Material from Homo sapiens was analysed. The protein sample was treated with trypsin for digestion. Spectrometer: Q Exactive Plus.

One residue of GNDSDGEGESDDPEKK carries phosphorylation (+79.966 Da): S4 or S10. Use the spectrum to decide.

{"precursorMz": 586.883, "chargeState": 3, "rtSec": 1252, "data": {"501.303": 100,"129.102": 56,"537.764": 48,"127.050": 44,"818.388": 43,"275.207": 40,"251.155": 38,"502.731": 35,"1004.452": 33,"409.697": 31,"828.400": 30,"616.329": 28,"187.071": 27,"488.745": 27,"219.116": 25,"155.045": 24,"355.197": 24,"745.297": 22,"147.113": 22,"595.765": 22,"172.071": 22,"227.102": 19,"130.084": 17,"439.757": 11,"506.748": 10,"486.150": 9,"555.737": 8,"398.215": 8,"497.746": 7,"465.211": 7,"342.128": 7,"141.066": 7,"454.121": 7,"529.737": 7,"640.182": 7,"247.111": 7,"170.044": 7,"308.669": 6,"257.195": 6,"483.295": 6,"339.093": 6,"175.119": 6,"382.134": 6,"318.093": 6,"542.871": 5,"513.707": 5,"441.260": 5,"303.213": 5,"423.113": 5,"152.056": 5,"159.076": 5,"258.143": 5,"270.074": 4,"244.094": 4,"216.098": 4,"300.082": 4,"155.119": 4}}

With the modification at S4, the peptide reads GNDS(ph)DGEGESDDPEKK. Localization to S4 is in line with y9^2 at 502.731, y7 at 818.388 and y9 at 1004.452; localization to S10 is not.

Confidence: 0.99
Peak labels:
m/z 129.10: y1-H2O
m/z 130.08: y1-NH3
m/z 147.11: y1
m/z 155.05: b2-NH3
m/z 159.08: internal GE-CO
m/z 172.07: b2
m/z 187.07: internal GE
m/z 227.10: internal PE
m/z 244.09: internal GEG
m/z 251.16: y4^2
m/z 257.20: y2-H2O
m/z 258.14: internal EK
m/z 270.07: b3-NH3
m/z 275.21: y2
m/z 300.08: internal SDD-H2O
m/z 308.67: y5^2
m/z 318.09: internal SDD
m/z 342.13: internal DPE
m/z 355.20: internal PEK
m/z 409.70: y7^2
m/z 465.21: y8-H2O^2
m/z 483.30: y4-H2O
m/z 501.30: y4
m/z 502.73: y9^2
m/z 595.77: y11^2
m/z 616.33: y5
m/z 745.30: y14-H3PO4^2
m/z 818.39: y7
m/z 1004.45: y9